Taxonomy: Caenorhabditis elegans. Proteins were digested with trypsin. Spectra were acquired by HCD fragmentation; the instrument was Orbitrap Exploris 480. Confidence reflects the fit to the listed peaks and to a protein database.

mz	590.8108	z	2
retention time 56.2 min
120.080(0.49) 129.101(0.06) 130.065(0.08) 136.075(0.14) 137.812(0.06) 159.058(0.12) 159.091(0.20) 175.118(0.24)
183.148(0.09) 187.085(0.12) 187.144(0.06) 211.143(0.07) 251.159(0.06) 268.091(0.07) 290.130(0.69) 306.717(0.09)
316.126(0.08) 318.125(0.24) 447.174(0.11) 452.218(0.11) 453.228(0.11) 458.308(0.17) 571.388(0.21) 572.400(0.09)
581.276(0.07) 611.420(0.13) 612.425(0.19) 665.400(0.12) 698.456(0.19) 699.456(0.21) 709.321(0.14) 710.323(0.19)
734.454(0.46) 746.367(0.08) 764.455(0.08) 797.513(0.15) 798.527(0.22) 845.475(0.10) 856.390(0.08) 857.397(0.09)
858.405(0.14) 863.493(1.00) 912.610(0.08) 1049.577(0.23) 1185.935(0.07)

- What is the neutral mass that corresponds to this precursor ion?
  From (m/z − 1.00728) × 2 we get 1179.607 Da.

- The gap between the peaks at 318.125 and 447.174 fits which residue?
  The gap comes to 129.049. The residue that fits is glutamate (E), residue mass 129.043.

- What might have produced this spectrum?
  MWEYLALVR
Match probability: 99%

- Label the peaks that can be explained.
  175.118  y1
458.308  y4
571.388  y5
734.454  y6
863.493  y7
1049.577  y8
318.125  b2
447.174  b3
845.475  y7-H2O
290.130  a2
316.126  int(WE)
136.075  imm Y
159.091  imm W

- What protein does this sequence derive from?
  Uncharacterized GTP-binding protein C02F5.3 (C02F5.3, P34280), residues 283 to 291.

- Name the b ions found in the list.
  b2 and b3.

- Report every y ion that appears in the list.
  y1, y4, y5, y6, y7 and y8.